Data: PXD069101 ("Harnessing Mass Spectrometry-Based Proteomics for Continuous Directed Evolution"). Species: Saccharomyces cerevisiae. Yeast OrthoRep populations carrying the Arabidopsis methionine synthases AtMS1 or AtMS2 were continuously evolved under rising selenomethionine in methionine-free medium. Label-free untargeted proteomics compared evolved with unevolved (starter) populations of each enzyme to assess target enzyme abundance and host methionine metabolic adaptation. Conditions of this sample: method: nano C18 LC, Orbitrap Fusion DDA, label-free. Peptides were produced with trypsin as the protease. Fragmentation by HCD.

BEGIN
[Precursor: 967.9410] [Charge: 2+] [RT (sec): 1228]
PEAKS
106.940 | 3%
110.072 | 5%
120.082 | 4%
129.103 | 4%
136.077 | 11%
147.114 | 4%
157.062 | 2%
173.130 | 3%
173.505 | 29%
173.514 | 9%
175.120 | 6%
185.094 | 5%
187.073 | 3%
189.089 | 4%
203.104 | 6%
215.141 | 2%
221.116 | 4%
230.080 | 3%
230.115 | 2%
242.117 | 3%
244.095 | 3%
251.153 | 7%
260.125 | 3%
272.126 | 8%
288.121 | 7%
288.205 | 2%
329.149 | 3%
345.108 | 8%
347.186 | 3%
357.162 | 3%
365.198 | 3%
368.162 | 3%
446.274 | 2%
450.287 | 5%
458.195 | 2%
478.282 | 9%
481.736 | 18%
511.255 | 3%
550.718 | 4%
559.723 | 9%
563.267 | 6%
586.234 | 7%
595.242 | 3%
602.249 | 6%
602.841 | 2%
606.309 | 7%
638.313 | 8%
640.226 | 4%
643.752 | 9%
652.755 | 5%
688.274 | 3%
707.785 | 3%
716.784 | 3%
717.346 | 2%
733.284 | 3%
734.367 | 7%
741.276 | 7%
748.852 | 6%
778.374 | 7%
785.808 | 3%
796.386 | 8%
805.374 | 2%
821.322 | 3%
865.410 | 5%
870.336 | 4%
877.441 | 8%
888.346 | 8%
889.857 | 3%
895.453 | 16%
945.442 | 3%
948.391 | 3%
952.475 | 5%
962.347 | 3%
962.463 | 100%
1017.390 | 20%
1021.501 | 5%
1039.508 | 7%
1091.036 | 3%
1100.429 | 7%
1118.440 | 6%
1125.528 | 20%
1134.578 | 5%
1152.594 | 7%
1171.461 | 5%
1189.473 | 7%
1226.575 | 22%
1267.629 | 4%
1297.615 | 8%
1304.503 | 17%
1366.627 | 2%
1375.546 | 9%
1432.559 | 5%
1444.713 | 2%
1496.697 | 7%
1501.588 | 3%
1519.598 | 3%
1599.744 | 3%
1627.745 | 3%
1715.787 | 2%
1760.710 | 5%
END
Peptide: HLNIC[Carbamidomethyl]GTVGSIDNDMSTT - very high, 99%
Modifications: carbamidomethylation on C5; Calculated monoisotopic mass: 1933.8510 Da; Precursor error: +8.5 ppm; Share of listed intensity explained: 23%; Bond coverage: 13 of 17; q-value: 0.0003; Cleavage: one end was not made by the enzyme
Fragment assignments: 221.116 y2, 251.153 b2, 365.198 b3, 478.282 b4, 638.313 b5, 796.386 b7, 895.453 b8, 952.475 b9, 1039.508 b10, 1152.594 b11, 1267.629 b12, 1496.697 b14, 748.852 b14(2+), 1627.745 b15, 203.104 y2-H2O, 347.186 b3-H2O, 778.374 b7-H2O, 877.441 b8-H2O, 1021.501 b10-H2O, 511.255 b10-H2O(2+), 1134.578 b11-H2O, 805.374 b15-H2O(2+), 450.287 a4, 1599.744 a15, 345.108 internal DND, 458.195 internal IDND, 110.072 immonium H